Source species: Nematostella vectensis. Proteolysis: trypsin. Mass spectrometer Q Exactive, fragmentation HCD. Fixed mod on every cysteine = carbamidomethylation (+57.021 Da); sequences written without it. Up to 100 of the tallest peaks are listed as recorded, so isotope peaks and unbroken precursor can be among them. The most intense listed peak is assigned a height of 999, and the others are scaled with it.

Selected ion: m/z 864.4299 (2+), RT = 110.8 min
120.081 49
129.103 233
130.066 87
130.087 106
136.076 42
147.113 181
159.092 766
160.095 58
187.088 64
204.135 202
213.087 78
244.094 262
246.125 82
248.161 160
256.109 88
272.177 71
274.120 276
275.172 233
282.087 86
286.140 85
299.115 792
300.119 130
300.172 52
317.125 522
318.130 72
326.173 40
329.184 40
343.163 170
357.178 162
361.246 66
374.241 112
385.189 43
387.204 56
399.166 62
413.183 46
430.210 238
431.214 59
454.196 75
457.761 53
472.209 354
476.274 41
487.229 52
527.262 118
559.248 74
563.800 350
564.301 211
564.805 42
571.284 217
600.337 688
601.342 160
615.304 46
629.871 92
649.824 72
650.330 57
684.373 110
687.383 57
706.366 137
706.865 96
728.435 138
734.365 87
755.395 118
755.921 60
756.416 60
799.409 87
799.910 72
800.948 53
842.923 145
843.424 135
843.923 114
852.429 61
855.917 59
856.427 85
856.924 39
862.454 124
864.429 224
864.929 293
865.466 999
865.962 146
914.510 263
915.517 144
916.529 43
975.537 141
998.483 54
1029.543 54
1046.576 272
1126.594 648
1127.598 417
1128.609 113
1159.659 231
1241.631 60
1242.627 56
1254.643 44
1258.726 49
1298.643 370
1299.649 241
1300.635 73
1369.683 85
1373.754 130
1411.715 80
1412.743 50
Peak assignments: 147.11 [y1 +K], 204.14 [y2 +G], 275.17 [y3 +A], 374.24 [y4 +V], 600.34 [y6 +PE], 728.44 [y7 +K], 914.51 [y8 +W], 457.76 [y8²⁺], 1029.54 [y9 +D], 1126.59 [y10 +P], 563.80 [y10²⁺], 1241.63 [y11 +D], 1298.64 [y12 +G], 649.82 [y12²⁺], 1411.72 [y13 +L], 706.37 [y13²⁺], 799.41 [y14²⁺ +W], 317.13 [b2 +[Carbamyl]-SW], 430.21 [b3 +L], 487.23 [b4 +G], 129.10 [y1-H2O], 130.09 [y1-NH3], 299.12 [b2-H2O], 855.92 [p-NH3²⁺], 864.43 [p²⁺], 213.09 [internal DP], 272.18 [internal WL-CO], 286.14 [internal LGD], 300.17 [internal WL], 326.17 [internal PEV], 357.18 [internal EVAG], 399.17 [internal PDW], 527.26 [internal PDWK], 159.09 [Imm-W], 160.10 [Imm-W isotope], 300.12 [b2-H2O isotope], 318.13 [b2 isotope], 431.21 [b3 isotope], 564.30 [y10²⁺ isotope], 564.81 [y10²⁺ 2nd isotope], 601.34 [y6 isotope], 650.33 [y12²⁺ isotope], 706.87 [y13²⁺ isotope], 799.91 [y14²⁺ isotope], 864.93 [p²⁺ isotope], 915.52 [y8 isotope], 916.53 [y8 2nd isotope], 1127.60 [y10 isotope], 1128.61 [y10 2nd isotope], 1242.63 [y11 isotope], 1299.65 [y12 isotope]
Sequences that fit: {"[Carbamyl]-SWLGDPDWKPEVAGK": "high, 90%"}
Mods: carbamylation on the N-terminus
Elemental formula: C79H114N20O24
Calculated mass: 1726.8315 Da
Mass error: +8.0 ppm
Backbone bonds with an ion: 13 of 14
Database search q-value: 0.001
Neutral mass: 1726.845 Da
Residues the ladder does not order: P10-E11